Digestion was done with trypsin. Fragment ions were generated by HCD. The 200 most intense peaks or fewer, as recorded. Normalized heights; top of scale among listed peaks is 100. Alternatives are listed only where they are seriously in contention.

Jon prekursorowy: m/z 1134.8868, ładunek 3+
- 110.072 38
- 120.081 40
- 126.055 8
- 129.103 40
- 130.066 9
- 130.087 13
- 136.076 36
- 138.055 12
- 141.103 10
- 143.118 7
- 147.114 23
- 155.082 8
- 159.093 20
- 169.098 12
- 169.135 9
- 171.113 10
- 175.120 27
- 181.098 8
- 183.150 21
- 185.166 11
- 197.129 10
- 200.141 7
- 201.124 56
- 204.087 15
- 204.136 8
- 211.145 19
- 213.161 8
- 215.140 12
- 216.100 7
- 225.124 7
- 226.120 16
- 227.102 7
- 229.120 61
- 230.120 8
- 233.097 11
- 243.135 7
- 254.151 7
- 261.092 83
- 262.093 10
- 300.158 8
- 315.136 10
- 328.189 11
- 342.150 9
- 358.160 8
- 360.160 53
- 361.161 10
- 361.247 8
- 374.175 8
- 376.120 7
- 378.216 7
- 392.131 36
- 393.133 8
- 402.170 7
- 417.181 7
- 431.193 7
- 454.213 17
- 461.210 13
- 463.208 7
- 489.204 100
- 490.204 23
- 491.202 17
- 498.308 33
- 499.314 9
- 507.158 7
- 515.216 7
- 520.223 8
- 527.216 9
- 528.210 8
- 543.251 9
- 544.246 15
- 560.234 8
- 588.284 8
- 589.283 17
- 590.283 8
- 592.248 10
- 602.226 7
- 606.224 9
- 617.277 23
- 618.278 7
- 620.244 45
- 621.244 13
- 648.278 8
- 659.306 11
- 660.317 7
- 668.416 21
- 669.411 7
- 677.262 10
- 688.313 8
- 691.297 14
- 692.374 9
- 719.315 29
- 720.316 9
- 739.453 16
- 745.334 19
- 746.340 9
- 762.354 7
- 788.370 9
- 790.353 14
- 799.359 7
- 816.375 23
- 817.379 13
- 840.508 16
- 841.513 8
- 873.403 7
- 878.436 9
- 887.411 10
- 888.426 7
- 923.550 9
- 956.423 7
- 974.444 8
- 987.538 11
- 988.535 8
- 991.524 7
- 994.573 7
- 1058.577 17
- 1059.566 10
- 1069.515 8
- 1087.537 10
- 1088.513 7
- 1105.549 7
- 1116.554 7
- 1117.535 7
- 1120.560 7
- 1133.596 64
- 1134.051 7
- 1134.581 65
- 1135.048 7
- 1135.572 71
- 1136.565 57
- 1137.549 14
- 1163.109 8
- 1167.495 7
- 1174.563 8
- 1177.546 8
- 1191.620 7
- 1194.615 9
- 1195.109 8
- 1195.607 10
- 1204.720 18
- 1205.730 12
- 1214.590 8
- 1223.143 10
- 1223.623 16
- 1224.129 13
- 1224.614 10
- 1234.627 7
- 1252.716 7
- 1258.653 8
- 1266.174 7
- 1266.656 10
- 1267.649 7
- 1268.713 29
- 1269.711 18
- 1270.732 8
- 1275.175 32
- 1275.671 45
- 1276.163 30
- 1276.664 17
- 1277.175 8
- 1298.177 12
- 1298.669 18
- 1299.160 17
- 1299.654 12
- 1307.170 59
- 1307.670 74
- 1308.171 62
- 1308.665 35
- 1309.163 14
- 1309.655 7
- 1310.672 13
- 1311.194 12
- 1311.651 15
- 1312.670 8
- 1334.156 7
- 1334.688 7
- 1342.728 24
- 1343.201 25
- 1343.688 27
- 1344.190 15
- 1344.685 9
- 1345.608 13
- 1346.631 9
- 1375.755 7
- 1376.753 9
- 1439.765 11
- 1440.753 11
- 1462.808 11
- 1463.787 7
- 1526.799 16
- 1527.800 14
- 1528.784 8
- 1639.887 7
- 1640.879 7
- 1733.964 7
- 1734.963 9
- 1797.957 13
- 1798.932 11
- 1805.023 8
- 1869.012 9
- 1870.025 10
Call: DIMEMVAPAGPMYQAGTLSGNPLAM[Oxidation]TAGIHTLK
ID confidence: high, 99%
PTMs: oxidation on M25
Elemental formula: C147H240N38O46S4
Monoisotopic mass: 3401.6492 Da
Order taken from the database: D1-I2, P11-Q14, G16-T17, G20-N21, P22-L23, G28-I29, T31-L32
What each peak is:
110.072,immonium H
129.103,y1-H2O
130.087,y1-NH3
136.076,immonium Y
141.103,internal-AP-CO
143.118,internal-VA-CO
147.114,y1
155.082,internal-GP
169.098,internal-AP
171.113,internal-VA
183.150,internal-PL-CO
197.129,internal-TL-H2O
201.124,a2
211.145,internal-PL
215.140,internal-TL
226.120,internal-PAG
229.120,b2
230.120,b2 M+1
233.097,internal-ME-CO
261.092,internal-ME
262.093,internal-ME M+1
342.150,b3-H2O
360.160,b3
361.161,b3 M+1
361.247,y3
374.175,internal-IME
392.131,internal-MEM
393.133,internal-MEM M+1
454.213,internal-PAGPM
461.210,a4
489.204,b4
490.204,b4 M+1
491.202,internal-MEMV
498.308,y4
499.314,y4 M+1
520.223,internal-PMYQ
592.248,a5
602.226,b5-H2O
617.277,internal-PAGPMY
618.278,internal-PAGPMY M+1
620.244,b5
621.244,b5 M+1
668.416,y6
719.315,b6
720.316,b6 M+1
739.453,y7
762.354,a7
790.353,b7
840.508,y8
841.513,y8 M+1
887.411,b8
987.538,y9
988.535,y9 M+1
994.573,y10-CH4SO
1058.577,y10
1194.615,y23++
1195.109,y23++ M+1
1195.607,y23++ M+2
1204.720,y12-CH4SO
1205.730,y12-CH4SO M+1
1223.143,y24++
1258.653,y25++
1268.713,y12
1269.711,y12 M+1
1275.175,y26-CH4SO++
1275.671,y26-CH4SO++ M+1
1276.163,y26-CH4SO++ M+2
1276.664,y26-CH4SO++ M+3
1298.177,y26-H2O++
1298.669,y26-H2O++ M+1
1299.160,y26-H2O++ M+2
1299.654,y26-H2O++ M+3
1307.170,y26++
1307.670,y26++ M+1
1308.171,y26++ M+2
1308.665,y26++ M+3
1439.765,y14
1462.808,y15-CH4SO
1526.799,y15
1527.800,y15 M+1
1639.887,y16
1640.879,y16 M+1
1733.964,y18-CH4SO
1734.963,y18-CH4SO M+1
1797.957,y18
1869.012,y19
1870.025,y19 M+1